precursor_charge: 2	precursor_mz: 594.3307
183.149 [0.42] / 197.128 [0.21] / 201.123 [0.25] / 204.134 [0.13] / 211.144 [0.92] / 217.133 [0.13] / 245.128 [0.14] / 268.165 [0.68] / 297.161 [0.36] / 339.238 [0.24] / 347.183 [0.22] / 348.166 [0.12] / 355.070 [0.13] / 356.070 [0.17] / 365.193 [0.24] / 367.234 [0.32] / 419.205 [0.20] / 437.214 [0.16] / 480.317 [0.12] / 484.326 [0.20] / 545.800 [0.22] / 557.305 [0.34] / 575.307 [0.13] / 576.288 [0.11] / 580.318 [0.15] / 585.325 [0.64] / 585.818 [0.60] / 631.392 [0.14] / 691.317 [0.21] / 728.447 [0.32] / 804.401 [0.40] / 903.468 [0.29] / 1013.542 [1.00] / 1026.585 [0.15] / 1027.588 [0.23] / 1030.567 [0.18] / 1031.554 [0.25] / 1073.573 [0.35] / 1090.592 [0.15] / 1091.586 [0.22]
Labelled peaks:
* 437.21 = y3+ +FDR
* 1090.59 = y9+
* 545.80 = y9++
* 268.17 = b3+ +PGL
* 367.23 = b4+ +V
* 480.32 = b5+ +I
* 1013.54 = b9+
* 419.21 = y3-H2O+
* 575.31 = y4-H2O+
* 576.29 = y4-NH3+
* 691.32 = y5-NH3+
* 804.40 = y6-NH3+
* 903.47 = y7-NH3+
* 1073.57 = y9-NH3+
* 339.24 = a4+
* 585.33 = prec-H2O++
* 585.82 = prec-NH3++
Likeliest peptide: PGLVIDRFDR
Chance of being right: 99%
Molecular formula: C53H86N16O15
Monoisotopic mass: 1186.6459 Da
Mass error: +0.8 ppm
Intensity explained: 51%
Bond coverage: 6 of 9
Observed mass: 1186.647 Da
Residues whose order the peaks leave open: G2-L3, D6-R7, F8-D9

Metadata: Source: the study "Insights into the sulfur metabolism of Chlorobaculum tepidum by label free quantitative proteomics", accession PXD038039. Sample source (organism): Chlorobaculum tepidum TLS. Conditions of this sample: material: whole cell lysate; time: 20 hours post incubation. Protease for the digest: trypsin. The method of fragmentation was HCD.